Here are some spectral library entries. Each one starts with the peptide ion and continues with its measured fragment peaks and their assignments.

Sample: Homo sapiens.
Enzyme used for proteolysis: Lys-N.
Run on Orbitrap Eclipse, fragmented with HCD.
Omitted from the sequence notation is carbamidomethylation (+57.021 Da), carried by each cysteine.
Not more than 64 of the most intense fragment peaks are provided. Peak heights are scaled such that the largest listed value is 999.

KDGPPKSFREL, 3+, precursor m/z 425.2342
120.08: 243 "immonium F"
129.10: 999
166.26: 110
229.01: 212
229.04: 196
284.13: 137
337.20: 137
419.56: 150 "prec-NH3+++"
452.50: 105
460.91: 100
487.28: 114 "y8++"
515.78: 138 "y9++"
528.77: 114
535.12: 123
564.31: 225 "y4+"
573.30: 288 "y10++"
651.34: 742 "y5+"
652.35: 153
721.20: 380
779.43: 192 "y6+"
876.49: 217 "y7+"
Chance of being right: 99%